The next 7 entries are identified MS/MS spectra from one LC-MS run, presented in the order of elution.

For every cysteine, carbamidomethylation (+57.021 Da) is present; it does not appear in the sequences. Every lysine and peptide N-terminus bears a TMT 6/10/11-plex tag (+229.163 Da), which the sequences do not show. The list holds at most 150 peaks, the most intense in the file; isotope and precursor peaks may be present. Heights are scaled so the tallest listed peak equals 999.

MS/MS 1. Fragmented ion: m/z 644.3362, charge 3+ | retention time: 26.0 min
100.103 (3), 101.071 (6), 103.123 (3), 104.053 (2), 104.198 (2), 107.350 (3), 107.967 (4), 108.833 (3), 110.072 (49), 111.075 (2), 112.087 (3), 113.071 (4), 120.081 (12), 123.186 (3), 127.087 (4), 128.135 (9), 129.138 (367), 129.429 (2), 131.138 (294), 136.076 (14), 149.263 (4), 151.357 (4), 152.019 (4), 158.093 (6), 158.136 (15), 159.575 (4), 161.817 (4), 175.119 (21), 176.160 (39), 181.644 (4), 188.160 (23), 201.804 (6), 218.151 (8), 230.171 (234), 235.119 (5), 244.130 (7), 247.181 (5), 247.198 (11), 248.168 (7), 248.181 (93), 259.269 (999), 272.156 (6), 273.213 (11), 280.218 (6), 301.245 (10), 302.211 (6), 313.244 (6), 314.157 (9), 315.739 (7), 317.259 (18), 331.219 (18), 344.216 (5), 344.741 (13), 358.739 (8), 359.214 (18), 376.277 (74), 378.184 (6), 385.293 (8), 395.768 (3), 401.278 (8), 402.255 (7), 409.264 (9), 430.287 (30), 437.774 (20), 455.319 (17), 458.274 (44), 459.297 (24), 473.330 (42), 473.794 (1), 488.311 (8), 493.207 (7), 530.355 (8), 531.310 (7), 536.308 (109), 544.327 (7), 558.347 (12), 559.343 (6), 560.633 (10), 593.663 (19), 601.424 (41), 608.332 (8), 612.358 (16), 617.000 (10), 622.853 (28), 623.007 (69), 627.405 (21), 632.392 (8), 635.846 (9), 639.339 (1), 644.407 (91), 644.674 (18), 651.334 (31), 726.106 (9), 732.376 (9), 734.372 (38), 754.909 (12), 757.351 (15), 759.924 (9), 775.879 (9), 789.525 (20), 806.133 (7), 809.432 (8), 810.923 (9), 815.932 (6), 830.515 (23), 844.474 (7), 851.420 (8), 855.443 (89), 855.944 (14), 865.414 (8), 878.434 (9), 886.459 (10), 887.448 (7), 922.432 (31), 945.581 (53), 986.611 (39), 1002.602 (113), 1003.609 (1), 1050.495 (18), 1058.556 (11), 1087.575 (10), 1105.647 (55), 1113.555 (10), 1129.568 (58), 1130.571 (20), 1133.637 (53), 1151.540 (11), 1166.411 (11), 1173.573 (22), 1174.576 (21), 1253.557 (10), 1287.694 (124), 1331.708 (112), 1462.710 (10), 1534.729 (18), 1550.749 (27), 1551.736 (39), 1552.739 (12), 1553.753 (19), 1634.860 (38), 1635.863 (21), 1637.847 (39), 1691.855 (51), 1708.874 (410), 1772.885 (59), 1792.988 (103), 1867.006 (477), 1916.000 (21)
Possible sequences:
  EKTGAGMM[Oxidation]DCK: probable, 85%
  none of these: unlikely, 15%
Intensity explained: 31% | Bonds covered: 10 of 10 | Organism: Bacillus subtilis
Fragment annotation: 376.277 is y1 | 536.308 is y2 | 651.334 is y3 | 359.214 is b1 | 358.739 is b2(2+) | 409.264 is b3(2+) | 437.774 is b4(2+) | 945.581 is b5 | 1002.602 is b6 | 1133.637 is b7 | 734.372 is y4-CH4SO | 865.414 is y5-CH4SO | 922.432 is y6-CH4SO | 1050.495 is y8-CH4SO | 1151.540 is y9-CH4SO | 1331.708 is b9-CH4SO | 331.219 is a1 | 789.525 is a3 | 1105.647 is a7 | 623.007 is precursor-CH4SO(3+) | 104.053 is imm. M | 230.171 is whole tag | 128.135 is reporter ion | 129.138 is reporter ion | 131.138 is reporter ion | 1003.609 is b6 M+1

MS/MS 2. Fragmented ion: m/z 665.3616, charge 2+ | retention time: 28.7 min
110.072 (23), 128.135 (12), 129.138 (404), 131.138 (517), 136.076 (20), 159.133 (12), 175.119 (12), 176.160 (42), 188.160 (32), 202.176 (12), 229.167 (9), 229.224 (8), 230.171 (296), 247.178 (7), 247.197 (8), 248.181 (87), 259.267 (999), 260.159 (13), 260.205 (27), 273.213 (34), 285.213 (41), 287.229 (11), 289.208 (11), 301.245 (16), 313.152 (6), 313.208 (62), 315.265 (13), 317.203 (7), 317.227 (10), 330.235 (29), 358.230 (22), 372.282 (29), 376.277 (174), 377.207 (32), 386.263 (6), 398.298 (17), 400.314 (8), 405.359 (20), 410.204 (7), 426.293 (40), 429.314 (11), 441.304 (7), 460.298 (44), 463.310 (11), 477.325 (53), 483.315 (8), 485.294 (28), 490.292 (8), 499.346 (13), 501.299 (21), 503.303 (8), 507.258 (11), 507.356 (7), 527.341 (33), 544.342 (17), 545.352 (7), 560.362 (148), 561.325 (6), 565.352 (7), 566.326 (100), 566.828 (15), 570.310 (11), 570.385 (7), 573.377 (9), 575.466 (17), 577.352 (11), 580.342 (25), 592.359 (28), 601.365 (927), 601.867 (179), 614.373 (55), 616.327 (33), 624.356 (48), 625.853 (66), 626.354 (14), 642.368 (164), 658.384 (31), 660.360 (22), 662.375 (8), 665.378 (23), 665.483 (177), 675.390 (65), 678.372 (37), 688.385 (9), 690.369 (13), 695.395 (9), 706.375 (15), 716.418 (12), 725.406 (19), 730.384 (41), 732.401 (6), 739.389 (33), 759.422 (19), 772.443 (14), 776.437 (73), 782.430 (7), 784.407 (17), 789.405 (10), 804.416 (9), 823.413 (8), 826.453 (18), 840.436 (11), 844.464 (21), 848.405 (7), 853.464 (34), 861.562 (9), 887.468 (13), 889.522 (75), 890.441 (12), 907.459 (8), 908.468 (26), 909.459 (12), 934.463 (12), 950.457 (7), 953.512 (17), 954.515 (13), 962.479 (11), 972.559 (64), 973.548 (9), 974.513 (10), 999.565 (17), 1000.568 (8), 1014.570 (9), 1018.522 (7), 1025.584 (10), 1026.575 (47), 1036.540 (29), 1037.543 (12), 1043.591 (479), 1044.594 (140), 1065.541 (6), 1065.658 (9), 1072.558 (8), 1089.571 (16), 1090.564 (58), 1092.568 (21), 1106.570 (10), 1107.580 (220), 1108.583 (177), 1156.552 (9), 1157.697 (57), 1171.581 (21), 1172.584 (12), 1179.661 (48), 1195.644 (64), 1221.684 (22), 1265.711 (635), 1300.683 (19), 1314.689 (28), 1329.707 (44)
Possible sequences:
  M[Oxidation]LTDM[Oxidation]TK: probable, 90%
Intensity explained: 26% | Bonds covered: 6 of 6 | Organism: Bacillus subtilis
Fragment annotation: 376.277 is y1 | 477.325 is y2 | 624.356 is y3 | 739.389 is y4 | 840.436 is y5 | 953.512 is y6 | 377.207 is b1 | 490.292 is b2 | 460.298 is y2-NH3 | 560.362 is y3-CH4SO | 675.390 is y4-CH4SO | 776.437 is y5-CH4SO | 823.413 is y5-NH3 | 889.522 is y6-CH4SO | 426.293 is b2-CH4SO | 527.341 is b3-CH4SO | 642.368 is b4-CH4SO | 789.405 is b5-CH4SO | 230.171 is whole tag | 128.135 is reporter ion | 129.138 is reporter ion | 131.138 is reporter ion | 954.515 is y6 M+1

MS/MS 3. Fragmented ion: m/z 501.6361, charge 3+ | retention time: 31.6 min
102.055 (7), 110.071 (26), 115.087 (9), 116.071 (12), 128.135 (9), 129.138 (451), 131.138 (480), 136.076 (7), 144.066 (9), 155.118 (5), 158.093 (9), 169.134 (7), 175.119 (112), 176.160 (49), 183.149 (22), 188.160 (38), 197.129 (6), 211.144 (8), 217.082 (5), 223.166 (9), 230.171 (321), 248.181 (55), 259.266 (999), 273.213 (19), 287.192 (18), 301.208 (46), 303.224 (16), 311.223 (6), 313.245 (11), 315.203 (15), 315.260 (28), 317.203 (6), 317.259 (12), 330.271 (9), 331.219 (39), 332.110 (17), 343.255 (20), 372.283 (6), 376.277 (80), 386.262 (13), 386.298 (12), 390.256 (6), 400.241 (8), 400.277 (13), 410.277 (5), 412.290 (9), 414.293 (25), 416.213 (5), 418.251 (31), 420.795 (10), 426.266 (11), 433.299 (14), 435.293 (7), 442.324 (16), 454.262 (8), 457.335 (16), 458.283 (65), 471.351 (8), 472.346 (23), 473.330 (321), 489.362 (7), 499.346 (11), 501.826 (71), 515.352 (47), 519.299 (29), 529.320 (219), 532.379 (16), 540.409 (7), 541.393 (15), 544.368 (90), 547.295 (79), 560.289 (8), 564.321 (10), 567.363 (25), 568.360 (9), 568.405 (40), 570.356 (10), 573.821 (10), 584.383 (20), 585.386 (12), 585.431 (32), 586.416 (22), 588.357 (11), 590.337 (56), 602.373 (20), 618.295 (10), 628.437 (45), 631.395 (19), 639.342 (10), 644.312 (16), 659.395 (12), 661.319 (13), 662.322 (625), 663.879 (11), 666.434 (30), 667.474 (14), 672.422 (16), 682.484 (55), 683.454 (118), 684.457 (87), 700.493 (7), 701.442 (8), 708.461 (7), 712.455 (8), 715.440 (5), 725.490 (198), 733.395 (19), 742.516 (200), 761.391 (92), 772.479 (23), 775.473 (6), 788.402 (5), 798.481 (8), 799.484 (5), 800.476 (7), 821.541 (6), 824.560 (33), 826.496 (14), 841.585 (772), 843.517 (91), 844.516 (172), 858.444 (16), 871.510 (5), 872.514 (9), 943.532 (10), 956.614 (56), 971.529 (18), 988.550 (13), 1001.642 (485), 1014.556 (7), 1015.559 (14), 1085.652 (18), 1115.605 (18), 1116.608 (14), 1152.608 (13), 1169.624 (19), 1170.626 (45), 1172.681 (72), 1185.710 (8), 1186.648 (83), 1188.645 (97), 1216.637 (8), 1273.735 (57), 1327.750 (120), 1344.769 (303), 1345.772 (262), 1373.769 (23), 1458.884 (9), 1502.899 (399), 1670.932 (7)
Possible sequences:
  TSEDVPLKR: confident, 99%
Intensity explained: 46% | Bonds covered: 8 of 8 | Organism: Bacillus subtilis
Fragment annotation: 175.119 is y1 | 532.379 is y2 | 742.516 is y4 | 841.585 is y5 | 956.614 is y6 | 1085.652 is y7 | 1172.681 is y8 | 331.219 is b1 | 418.251 is b2 | 547.295 is b3 | 662.322 is b4 | 761.391 is b5 | 858.444 is b6 | 971.529 is b7 | 158.093 is y1-NH3 | 515.352 is y2-NH3 | 628.437 is y3-NH3 | 725.490 is y4-NH3 | 824.560 is y5-NH3 | 400.241 is b2-H2O | 644.312 is b4-H2O | 303.224 is a1 | 390.256 is a2 | 519.299 is a3 | 733.395 is a5 | 943.532 is a7 | 1502.899 is precursor | 332.110 is int(SED) | 568.405 is int(PLK) | 667.474 is int(VPLK) | 102.055 is imm. E | 230.171 is whole tag | 128.135 is reporter ion | 129.138 is reporter ion | 131.138 is reporter ion

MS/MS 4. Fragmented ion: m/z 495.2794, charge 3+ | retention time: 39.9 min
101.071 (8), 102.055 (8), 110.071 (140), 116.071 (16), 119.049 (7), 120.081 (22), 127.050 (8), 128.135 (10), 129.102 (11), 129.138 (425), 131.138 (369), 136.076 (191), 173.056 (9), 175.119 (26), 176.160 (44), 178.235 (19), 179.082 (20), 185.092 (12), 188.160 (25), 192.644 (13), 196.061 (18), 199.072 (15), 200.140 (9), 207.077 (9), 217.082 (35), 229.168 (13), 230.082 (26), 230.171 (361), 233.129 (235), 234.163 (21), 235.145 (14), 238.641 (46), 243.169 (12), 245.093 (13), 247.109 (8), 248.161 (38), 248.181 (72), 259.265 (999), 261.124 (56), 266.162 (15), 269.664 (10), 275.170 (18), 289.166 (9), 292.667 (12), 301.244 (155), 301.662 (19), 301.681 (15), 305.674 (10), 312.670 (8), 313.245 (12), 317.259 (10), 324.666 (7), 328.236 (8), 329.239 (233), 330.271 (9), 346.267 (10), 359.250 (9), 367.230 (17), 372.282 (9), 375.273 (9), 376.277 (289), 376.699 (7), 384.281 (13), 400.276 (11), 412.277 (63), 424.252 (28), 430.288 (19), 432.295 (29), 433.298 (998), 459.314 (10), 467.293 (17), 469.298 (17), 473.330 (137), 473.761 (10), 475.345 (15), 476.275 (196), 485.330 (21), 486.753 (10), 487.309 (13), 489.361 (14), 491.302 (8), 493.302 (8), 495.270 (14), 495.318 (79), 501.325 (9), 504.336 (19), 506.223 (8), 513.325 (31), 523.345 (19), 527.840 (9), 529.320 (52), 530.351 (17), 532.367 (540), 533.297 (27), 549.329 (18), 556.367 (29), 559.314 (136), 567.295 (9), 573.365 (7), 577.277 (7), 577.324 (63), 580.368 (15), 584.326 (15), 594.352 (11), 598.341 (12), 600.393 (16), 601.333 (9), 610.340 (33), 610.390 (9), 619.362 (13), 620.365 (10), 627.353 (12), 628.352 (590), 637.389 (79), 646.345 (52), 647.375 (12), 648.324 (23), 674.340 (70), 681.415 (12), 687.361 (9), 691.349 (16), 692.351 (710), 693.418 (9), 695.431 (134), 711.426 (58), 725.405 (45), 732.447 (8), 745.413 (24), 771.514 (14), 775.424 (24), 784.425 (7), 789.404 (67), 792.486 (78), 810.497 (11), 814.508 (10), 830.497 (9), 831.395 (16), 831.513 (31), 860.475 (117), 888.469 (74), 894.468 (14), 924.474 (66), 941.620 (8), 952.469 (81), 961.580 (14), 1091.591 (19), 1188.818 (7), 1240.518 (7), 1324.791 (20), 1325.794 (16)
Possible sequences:
  VM[Oxidation]TDPYVGK: confident, 99%
Intensity explained: 65% | Bonds covered: 8 of 8 | Organism: Bacillus subtilis
Fragment annotation: 376.277 is y1 | 433.298 is y2 | 532.367 is y3 | 695.431 is y4 | 792.486 is y5 | 329.239 is b1 | 476.275 is b2 | 577.324 is b3 | 692.351 is b4 | 789.404 is b5 | 952.469 is b6 | 359.250 is y1-NH3 | 1091.591 is y8-CH4SO | 412.277 is b2-CH4SO | 513.325 is b3-CH4SO | 559.314 is b3-H2O | 628.352 is b4-CH4SO | 674.340 is b4-H2O | 725.405 is b5-CH4SO | 888.469 is b6-CH4SO | 301.244 is a1 | 549.329 is a3 | 924.474 is a6 | 199.072 is int(TD-H2O) | 217.082 is int(TD) | 233.129 is int(PY-CO) | 261.124 is int(PY) | 136.076 is imm. Y | 230.171 is whole tag | 128.135 is reporter ion | 129.138 is reporter ion | 131.138 is reporter ion

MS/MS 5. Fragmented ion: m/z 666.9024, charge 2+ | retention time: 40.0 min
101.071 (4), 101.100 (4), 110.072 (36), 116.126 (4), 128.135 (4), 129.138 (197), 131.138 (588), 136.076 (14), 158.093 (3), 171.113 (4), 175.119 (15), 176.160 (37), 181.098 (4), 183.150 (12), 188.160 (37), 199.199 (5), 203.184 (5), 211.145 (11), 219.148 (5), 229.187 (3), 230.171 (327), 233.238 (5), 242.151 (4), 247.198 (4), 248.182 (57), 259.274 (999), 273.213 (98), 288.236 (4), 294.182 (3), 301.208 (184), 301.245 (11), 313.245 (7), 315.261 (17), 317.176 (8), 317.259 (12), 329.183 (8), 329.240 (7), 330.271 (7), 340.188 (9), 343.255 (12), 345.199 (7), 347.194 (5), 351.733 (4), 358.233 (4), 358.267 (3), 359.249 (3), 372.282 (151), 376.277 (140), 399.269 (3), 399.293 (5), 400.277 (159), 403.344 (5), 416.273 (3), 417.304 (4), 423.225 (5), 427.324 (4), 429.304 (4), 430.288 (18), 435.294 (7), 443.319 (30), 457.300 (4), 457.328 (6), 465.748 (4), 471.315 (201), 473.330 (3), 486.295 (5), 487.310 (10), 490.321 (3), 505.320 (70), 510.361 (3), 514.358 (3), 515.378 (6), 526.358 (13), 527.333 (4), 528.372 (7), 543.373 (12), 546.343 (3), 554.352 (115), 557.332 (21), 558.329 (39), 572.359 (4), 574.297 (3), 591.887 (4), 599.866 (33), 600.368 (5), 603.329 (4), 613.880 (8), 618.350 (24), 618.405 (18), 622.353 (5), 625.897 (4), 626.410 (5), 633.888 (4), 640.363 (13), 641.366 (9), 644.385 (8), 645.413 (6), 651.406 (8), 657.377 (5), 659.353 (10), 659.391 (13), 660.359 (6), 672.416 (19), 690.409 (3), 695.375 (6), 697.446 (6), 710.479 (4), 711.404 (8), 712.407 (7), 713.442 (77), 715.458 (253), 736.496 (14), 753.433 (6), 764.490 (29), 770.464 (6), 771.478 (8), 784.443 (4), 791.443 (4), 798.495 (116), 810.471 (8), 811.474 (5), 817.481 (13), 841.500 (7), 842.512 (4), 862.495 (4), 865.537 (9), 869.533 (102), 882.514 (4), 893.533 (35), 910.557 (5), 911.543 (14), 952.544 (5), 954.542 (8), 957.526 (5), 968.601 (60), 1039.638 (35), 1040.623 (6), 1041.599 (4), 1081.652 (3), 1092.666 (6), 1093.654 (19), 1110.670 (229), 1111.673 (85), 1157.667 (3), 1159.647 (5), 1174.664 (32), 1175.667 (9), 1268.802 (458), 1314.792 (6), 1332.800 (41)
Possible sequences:
  AVAM[Oxidation]PLEK: confident, 99%
Intensity explained: 51% | Bonds covered: 7 of 7 | Organism: Bacillus subtilis
Fragment annotation: 376.277 is y1 | 505.320 is y2 | 618.405 is y3 | 715.458 is y4 | 358.233 is y4(2+) | 862.495 is y5 | 301.208 is b1 | 400.277 is b2 | 471.315 is b3 | 618.350 is b4 | 957.526 is b7 | 358.267 is y1-H2O | 359.249 is y1-NH3 | 487.310 is y2-H2O | 697.446 is y4-H2O | 798.495 is y5-CH4SO | 869.533 is y6-CH4SO | 968.601 is y7-CH4SO | 554.352 is b4-CH4SO | 651.406 is b5-CH4SO | 764.490 is b6-CH4SO | 810.471 is b6-H2O | 893.533 is b7-CH4SO | 273.213 is a1 | 372.282 is a2 | 443.319 is a3 | 1332.800 is precursor | 340.188 is int(PLE) | 230.171 is whole tag | 128.135 is reporter ion | 129.138 is reporter ion | 131.138 is reporter ion | 811.474 is b6-H2O M+1

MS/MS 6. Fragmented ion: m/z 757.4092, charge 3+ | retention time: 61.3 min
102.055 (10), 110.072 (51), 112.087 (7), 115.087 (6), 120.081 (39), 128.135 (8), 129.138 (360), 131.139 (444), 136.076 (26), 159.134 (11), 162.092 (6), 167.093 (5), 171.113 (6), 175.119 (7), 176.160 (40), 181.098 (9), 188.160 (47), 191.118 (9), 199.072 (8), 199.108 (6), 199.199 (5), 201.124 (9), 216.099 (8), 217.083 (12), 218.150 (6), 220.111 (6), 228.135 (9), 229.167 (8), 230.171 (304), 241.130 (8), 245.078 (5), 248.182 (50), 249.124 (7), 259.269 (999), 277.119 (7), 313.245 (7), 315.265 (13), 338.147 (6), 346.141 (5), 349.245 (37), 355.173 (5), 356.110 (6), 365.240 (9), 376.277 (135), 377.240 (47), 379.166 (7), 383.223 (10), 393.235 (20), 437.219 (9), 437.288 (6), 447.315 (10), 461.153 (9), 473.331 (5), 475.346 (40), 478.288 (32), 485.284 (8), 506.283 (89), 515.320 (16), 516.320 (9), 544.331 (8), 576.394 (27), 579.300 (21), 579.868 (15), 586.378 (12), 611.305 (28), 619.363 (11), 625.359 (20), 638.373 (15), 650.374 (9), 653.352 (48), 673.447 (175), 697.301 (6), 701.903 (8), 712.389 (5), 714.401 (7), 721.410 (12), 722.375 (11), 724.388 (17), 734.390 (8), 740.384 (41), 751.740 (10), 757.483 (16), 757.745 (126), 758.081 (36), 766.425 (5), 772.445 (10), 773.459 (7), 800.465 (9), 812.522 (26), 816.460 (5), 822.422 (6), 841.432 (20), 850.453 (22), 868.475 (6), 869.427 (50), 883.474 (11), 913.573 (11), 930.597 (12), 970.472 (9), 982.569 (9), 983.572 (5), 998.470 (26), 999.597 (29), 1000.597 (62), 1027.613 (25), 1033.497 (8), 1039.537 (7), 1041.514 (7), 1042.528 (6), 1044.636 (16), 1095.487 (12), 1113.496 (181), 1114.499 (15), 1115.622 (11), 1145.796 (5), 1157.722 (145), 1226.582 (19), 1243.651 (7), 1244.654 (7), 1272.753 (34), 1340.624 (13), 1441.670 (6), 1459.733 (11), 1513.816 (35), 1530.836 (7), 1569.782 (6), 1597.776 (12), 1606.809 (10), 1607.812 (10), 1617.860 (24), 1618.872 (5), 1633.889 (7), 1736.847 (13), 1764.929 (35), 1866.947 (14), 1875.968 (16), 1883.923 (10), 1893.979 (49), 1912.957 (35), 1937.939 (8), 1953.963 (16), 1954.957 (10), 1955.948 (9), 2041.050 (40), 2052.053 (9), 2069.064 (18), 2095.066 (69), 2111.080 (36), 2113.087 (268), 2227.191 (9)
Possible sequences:
  FEFSEEDINTRPTVK: confident, 99%
Intensity explained: 50% | Bonds covered: 14 of 14 | Organism: Bacillus subtilis
Fragment annotation: 376.277 is y1 | 475.346 is y2 | 576.394 is y3 | 673.447 is y4 | 930.597 is y6 | 1044.636 is y7 | 1157.722 is y8 | 1272.753 is y9 | 1530.836 is y11 | 1617.860 is y12 | 1764.929 is y13 | 1893.979 is y14 | 377.240 is b1 | 506.283 is b2 | 653.352 is b3 | 740.384 is b4 | 869.427 is b5 | 998.470 is b6 | 1113.496 is b7 | 1226.582 is b8 | 1340.624 is b9 | 1441.670 is b10 | 1597.776 is b11 | 812.522 is y5-NH3 | 913.573 is y6-NH3 | 1027.613 is y7-NH3 | 1513.816 is y11-NH3 | 1875.968 is y14-H2O | 722.375 is b4-H2O | 1095.487 is b7-H2O | 349.245 is a1 | 478.288 is a2 | 625.359 is a3 | 712.389 is a4 | 841.432 is a5 | 970.472 is a6 | 1569.782 is a11 | 751.740 is precursor-NH3(3+) | 461.153 is int(SEED) | 485.284 is int(INTR) | 102.055 is imm. E | 112.087 is imm. R-NH3 | 120.081 is imm. F | 230.171 is whole tag | 128.135 is reporter ion | 129.138 is reporter ion | 131.139 is reporter ion | 1114.499 is b7 M+1 | 1618.872 is y12 M+1

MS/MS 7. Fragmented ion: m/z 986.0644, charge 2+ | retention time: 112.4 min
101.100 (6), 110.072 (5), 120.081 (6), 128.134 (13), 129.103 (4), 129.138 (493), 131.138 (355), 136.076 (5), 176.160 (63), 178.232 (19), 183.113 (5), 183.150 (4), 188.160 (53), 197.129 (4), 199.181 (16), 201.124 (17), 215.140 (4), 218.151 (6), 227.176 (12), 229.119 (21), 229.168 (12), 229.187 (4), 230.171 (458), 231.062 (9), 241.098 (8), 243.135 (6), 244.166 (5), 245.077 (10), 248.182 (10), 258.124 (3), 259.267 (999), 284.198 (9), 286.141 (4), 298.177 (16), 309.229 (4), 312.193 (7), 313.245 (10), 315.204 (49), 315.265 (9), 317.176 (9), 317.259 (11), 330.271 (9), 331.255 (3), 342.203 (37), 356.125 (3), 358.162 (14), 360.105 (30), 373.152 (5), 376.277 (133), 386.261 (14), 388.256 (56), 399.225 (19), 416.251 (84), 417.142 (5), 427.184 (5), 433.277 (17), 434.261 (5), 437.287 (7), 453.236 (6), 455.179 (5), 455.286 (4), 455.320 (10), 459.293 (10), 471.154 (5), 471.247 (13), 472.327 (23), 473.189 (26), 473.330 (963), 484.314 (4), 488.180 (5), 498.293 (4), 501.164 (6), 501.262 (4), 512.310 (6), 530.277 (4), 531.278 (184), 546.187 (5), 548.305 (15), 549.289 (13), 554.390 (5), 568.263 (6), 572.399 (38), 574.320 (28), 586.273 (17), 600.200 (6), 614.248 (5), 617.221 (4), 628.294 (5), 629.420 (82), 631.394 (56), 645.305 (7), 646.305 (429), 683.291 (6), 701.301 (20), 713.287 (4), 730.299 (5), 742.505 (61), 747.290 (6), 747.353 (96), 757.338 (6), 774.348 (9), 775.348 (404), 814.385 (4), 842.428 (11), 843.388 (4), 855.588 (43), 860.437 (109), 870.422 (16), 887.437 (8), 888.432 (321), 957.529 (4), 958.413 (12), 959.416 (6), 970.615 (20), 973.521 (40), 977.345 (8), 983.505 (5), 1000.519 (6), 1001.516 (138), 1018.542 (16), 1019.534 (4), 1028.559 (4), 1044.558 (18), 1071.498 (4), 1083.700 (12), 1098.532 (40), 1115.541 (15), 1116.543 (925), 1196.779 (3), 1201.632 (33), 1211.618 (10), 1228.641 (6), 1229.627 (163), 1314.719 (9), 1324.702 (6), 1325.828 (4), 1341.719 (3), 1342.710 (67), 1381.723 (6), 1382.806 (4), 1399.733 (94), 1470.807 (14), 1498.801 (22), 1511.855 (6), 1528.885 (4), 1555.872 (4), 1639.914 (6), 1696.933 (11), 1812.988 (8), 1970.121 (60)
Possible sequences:
  WDDELLDILGVPK: confident, 99%
Intensity explained: 76% | Bonds covered: 12 of 12 | Organism: Bacillus subtilis
Fragment annotation: 376.277 is y1 | 473.330 is y2 | 572.399 is y3 | 629.420 is y4 | 742.505 is y5 | 855.588 is y6 | 970.615 is y7 | 1083.700 is y8 | 1196.779 is y9 | 1325.828 is y10 | 1555.872 is y12 | 416.251 is b1 | 531.278 is b2 | 646.305 is b3 | 775.348 is b4 | 888.432 is b5 | 1001.516 is b6 | 1116.543 is b7 | 1229.627 is b8 | 1342.710 is b9 | 1399.733 is b10 | 1498.801 is b11 | 455.320 is y2-H2O | 554.390 is y3-H2O | 628.294 is b3-H2O | 757.338 is b4-H2O | 870.422 is b5-H2O | 983.505 is b6-H2O | 1098.532 is b7-H2O | 1211.618 is b8-H2O | 1324.702 is b9-H2O | 1381.723 is b10-H2O | 388.256 is a1 | 747.353 is a4 | 860.437 is a5 | 973.521 is a6 | 1201.632 is a8 | 1314.719 is a9 | 1470.807 is a11 | 197.129 is int(VP) | 199.181 is int(LL-CO) | 201.124 is int(LD-CO) | 215.140 is int(EL-CO) | 227.176 is int(LL) | 229.119 is int(LD) | 231.062 is int(DD) | 243.135 is int(EL) | 245.077 is int(DE) | 284.198 is int(ILG) | 342.203 is int(LLD) | 358.162 is int(DEL) | 360.105 is int(DDE) | 399.225 is int(DILG) | 455.286 is int(LLDI) | 471.247 is int(DELL) | 473.189 is int(DDEL) | 230.171 is whole tag | 128.134 is reporter ion | 129.138 is reporter ion | 131.138 is reporter ion

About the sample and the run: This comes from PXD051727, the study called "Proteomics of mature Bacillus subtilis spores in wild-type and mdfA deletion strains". The analysed material came from Bacillus subtilis PY79. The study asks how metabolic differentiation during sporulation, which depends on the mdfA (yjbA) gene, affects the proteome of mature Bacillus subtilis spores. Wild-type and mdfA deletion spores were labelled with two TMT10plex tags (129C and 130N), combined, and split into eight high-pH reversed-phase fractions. The proteins had been digested by trypsin. Mass spectrometer: Orbitrap Fusion.